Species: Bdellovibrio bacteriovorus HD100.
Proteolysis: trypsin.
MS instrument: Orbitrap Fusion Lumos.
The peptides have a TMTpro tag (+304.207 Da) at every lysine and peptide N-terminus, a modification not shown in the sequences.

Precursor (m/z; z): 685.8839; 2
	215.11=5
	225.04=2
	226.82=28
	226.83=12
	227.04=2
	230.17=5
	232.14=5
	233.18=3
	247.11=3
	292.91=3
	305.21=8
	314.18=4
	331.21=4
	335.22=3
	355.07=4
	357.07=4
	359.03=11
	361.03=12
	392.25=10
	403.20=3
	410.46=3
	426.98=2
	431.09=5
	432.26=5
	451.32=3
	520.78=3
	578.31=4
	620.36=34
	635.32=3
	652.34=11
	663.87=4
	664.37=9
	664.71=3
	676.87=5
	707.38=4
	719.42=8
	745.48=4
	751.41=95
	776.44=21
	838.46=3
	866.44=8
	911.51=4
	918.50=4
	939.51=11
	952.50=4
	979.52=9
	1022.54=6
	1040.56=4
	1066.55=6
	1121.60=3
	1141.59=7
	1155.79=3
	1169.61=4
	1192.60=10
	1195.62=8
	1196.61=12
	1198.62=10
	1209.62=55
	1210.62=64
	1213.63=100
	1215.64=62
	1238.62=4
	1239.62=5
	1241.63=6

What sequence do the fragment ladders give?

The 2+ precursor ion, m/z 685.8839, has neutral mass 1369.753 Da.

y series (read from the C-terminus; start 19.018, water plus a proton):
y2 232.14: +213.12 = maybe G + R, or N + V; order not shown
y3 331.21: +99.07 = V
y4 432.26: +101.05 = T
y6 652.34: +220.08 = maybe G + Y; order not shown
y7 751.41: +99.07 = V
y8 866.44: +115.03 = D
y9 979.52: +113.08 = L/I
MH+ - last y ion: 391.24 = S with the terminal +304.21

The b series goes from the N-terminus, and its starting value is a proton (1.007):
b1 392.25: +391.24 = S with the terminal +304.21
b3 620.36: +228.11 = maybe D + L/I, or E + V, or M + P; order not shown
b4 719.42: +99.06 = V
b5 776.44: +57.02 = G
b6 939.51: +163.07 = Y
b7 1040.56: +101.05 = T
Last b ion to MH+ minus water: 312.19 = tentatively R + R

Together the steps give SLDVGYTV[213.12], with each open stretch written as its mass. Each L may be isoleucine.

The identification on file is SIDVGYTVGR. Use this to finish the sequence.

213.12: GR, 213.123 by calculation
The whole peptide comes to 1369.753 Da, against 1369.753 measured.

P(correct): 99%
Ions assigned: 215.11 -> y2-NH3, 232.14 -> y2, 305.21 -> cleaved tag, 314.18 -> y3-NH3, 331.21 -> y3, 392.25 -> b1, 432.26 -> y4, 620.36 -> b3, 635.32 -> y6-NH3, 652.34 -> y6, 676.87 -> p-H2O(2+), 719.42 -> b4, 751.41 -> y7, 776.44 -> b5, 866.44 -> y8, 911.51 -> a6, 939.51 -> b6, 979.52 -> y9, 1022.54 -> b7-H2O, 1040.56 -> b7